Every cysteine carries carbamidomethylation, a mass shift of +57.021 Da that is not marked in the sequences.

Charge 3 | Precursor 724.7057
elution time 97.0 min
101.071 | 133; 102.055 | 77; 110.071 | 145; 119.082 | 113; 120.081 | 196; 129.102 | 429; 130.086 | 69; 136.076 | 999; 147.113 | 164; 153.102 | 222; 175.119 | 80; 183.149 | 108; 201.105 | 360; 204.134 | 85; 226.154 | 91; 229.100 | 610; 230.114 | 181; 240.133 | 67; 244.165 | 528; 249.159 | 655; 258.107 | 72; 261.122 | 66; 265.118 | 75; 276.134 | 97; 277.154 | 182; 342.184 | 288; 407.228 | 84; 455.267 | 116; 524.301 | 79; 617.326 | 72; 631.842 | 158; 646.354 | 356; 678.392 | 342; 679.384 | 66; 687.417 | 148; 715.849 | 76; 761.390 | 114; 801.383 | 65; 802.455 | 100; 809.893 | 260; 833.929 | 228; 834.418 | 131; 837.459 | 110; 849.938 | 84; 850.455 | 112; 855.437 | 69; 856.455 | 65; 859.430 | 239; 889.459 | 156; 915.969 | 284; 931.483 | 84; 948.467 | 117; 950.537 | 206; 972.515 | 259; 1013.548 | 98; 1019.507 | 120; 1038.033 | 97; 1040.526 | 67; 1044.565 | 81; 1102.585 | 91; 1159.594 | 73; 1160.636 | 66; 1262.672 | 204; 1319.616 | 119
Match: LYTQFQEPYLKDPAAYPK (90%)
PTMs: none; Theoretical neutral mass: 2171.0939 Da; Precursor error: +0.6 ppm; Share of listed intensity explained: 42%; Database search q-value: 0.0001; Protein: Transmembrane 6 superfamily member 1 (Tm6sf1, P58749); Location: 248-265; Organism: Mus musculus; Measured neutral mass: 2171.095 Da; Stretches of unproven order: L1-Y2, T3-Q4, F5-E7, P8-D12, P13-A15
Peak labels: 101.071 is imm(Q); 102.055 is imm(E); 120.081 is imm(F); 129.102 is y1-H2O; 130.086 is y1-NH3; 136.076 is imm(Y); 147.113 is y1; 226.154 is y2-H2O; 240.133 is int. PAA; 244.165 is y2; 249.159 is a2; 277.154 is b2; 407.228 is y3; 617.326 is int. PYLKD; 631.842 is y11^2+; 646.354 is y6; 833.929 is y14^2+; 1262.672 is y11

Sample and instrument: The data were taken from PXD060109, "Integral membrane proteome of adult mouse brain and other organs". The sample analysed here came from Mus musculus. Recorded for this sample: genotype: wild type; material: spleen; extract: integral membrane fraction (carbonate-extracted); time: adult. enzyme=trypsin.